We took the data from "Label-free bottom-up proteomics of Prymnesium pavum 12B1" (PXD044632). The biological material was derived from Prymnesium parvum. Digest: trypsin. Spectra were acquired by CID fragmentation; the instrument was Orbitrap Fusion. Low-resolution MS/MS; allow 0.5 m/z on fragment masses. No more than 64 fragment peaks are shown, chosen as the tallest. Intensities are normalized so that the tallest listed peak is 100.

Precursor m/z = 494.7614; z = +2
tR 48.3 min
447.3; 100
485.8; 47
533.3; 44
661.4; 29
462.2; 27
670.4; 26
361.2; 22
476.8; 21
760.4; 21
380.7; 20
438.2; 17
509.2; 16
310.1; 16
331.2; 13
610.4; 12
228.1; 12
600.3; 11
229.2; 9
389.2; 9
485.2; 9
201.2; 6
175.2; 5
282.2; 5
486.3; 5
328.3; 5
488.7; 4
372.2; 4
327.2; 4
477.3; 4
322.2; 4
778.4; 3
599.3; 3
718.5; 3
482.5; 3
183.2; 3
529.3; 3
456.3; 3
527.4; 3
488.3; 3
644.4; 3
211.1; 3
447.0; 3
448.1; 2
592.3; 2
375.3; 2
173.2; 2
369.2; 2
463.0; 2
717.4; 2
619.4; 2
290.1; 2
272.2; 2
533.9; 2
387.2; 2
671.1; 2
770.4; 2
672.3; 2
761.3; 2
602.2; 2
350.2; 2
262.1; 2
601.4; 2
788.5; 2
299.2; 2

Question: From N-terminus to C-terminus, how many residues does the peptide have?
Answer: Residues: 8.

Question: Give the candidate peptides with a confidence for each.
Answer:
1) EVVQATWR [0.98]

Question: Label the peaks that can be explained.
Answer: {"175.2": "y1", "201.2": "a2", "211.1": "b2-H2O", "310.1": "b3-H2O", "328.3": "b3", "331.2": "y5^2", "361.2": "y2", "380.7": "y6^2", "438.2": "b4-H2O", "456.3": "b4", "462.2": "y3", "463.0": "y3 isotope", "485.8": "precursor-H2O^2", "509.2": "b5-H2O", "527.4": "b5", "533.3": "y4", "600.3": "a6", "610.4": "b6-H2O", "644.4": "y5-NH3", "661.4": "y5", "760.4": "y6", "761.3": "y6 isotope"}

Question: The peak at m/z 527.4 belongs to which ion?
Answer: At m/z 527.4 the ion is b5, which denotes the first 5 residues (EVVQA), charge 1+.

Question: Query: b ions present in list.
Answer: b3, b4 and b5.

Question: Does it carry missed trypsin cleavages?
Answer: No missed sites.